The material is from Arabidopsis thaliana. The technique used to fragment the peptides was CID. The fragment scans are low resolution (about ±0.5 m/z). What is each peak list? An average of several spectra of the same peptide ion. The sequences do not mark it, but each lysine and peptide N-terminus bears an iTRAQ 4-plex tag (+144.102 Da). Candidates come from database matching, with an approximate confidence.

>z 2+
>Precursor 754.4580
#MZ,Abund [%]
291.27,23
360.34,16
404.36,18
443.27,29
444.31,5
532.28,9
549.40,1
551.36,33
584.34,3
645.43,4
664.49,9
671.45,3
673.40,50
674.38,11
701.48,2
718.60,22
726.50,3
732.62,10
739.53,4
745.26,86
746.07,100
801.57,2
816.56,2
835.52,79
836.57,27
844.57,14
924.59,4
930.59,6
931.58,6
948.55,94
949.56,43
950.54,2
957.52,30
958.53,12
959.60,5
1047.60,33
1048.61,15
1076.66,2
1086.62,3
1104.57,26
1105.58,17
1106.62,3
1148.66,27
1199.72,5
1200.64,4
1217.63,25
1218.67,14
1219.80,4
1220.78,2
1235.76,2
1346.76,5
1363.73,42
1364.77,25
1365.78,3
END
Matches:
- SGATVINGLFLK, 99%
Theoretical neutral mass: 1506.9013 Da
Bonds covered: 8 of 11
Source protein: Geranylgeranyl diphosphate reductase, chloroplastic (CHLP, Q9CA67)
Fragment ions: y1+ (291.27), b3+ (360.34), y2+ (404.36), b4-H2O+ (443.27), b4-H2O+ M+1 (444.31), a5+ (532.28), y3+ (551.36), a6+ (645.43), y4+ (664.49), b6+ (673.40), b6+ M+1 (674.38), p-H2O++ (745.26), a8+ (816.56), y6+ (835.52), y6+ M+1 (836.57), b8+ (844.57), y7-H2O+ (930.59), y7-NH3+ (931.58), y7+ (948.55), y7+ M+1 (949.56), b9+ (957.52), b9+ M+1 (958.53), y8+ (1047.60), y8+ M+1 (1048.61), a10+ (1076.66), b10-H2O+ (1086.62), b10+ (1104.57), b10+ M+1 (1105.58), y9+ (1148.66), b11-H2O+ (1199.72), b11+ (1217.63), b11+ M+1 (1218.67)